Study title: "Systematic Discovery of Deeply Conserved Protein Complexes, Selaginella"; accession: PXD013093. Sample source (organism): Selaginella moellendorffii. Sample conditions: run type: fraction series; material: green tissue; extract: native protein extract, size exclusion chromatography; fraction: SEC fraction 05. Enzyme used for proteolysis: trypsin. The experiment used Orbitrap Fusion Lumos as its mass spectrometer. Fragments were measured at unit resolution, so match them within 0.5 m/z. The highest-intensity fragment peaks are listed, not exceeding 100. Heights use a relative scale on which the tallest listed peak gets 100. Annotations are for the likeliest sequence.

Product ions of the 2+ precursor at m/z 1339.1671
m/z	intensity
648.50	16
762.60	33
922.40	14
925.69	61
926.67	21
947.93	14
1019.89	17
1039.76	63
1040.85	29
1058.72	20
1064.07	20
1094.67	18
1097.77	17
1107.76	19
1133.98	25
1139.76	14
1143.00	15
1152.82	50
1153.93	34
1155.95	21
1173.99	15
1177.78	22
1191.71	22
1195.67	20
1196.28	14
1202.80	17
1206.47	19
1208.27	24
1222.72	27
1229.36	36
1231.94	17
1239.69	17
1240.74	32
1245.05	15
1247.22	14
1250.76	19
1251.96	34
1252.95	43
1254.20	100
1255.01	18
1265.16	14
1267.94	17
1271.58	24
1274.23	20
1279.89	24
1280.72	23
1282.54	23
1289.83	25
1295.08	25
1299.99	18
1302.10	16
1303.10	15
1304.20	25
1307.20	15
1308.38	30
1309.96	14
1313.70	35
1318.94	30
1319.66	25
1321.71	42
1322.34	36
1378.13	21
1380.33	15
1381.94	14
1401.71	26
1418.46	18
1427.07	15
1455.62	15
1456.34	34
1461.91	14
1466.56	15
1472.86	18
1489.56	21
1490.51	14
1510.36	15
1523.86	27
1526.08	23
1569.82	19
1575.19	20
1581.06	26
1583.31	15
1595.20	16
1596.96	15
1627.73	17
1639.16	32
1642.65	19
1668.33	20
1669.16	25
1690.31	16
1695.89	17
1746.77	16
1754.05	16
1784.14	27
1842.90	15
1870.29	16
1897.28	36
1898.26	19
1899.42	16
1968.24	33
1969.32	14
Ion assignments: 648.50 y(5), 762.60 y(6) +N, 925.69 y(7) +Y, 1039.76 y(8) +N, 1152.82 y(9) +L, 1251.96 y(10) +V, 1581.06 y(13) +AEE, 1897.28 y(16) +NDS, 1968.24 y(17) +A, 1155.95 y(21)^2, 1097.77 b(12), 1526.08 b(16), 1639.16 b(17) +L, 1279.89 b(14)-H2O, 926.67 y(7) isotope, 1040.85 y(8) isotope, 1153.93 y(9) isotope, 1280.72 b(14)-H2O isotope, 1898.26 y(16) isotope, 1969.32 y(17) isotope
Possible sequences: {"GNPVGTIAANDSAEEVLNYNQVFVR": "confident"}
Formula: C116H181N33O40
Mass error: +2.0 ppm
Share of listed intensity explained: 26%
Cleavages seen: 10 of 24
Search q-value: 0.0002
Species: Selaginella moellendorffii
Precursor neutral mass: 2676.320 Da